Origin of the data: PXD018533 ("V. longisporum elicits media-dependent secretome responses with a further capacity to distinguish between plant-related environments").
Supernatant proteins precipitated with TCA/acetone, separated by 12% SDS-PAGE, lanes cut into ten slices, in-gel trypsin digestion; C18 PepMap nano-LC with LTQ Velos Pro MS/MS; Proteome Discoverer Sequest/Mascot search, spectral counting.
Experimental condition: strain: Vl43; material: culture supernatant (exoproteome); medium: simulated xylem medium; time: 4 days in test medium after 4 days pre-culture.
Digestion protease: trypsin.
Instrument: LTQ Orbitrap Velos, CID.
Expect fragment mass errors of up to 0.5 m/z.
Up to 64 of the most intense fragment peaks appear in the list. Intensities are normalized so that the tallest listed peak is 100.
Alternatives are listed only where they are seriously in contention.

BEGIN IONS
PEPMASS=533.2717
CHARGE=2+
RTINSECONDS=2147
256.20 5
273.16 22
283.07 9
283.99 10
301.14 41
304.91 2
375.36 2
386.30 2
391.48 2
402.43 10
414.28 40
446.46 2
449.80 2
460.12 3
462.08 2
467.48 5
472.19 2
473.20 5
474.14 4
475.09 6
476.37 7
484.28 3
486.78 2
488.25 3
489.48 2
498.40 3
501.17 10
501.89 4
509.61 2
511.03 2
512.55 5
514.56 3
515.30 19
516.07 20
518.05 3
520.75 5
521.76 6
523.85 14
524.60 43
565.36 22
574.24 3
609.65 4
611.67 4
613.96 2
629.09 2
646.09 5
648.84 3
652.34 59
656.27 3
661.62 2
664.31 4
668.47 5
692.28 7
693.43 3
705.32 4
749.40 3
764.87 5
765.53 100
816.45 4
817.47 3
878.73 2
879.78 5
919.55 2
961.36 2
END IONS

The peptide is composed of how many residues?
The peptide has 9 residues.

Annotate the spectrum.
y_4: 402.43
y_5 +Y: 565.36
y_6 +S: 652.34
y_7 +L: 765.53
b_2 +NW: 301.14
b_3 +L: 414.28
b_4 +S: 501.17
b_5 +Y: 664.31
b_8 +PAS: 919.55
b_2-H2O: 283.07
b_4-NH3: 484.28
a_2: 273.16
a_3: 386.30
precursor-H2O^2+: 524.60

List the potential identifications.
* NWLSYPASK - 0.99

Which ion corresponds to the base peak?
m/z 765.53 is assigned as y_7, that is, the last 7 residues (LSYPASK), charge 1+.

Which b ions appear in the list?
b2, b3, b4, b5 and b8.

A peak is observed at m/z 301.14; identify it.
The peak at m/z 301.14 comes from b_2, that is, the first 2 residues (NW), charge 1+.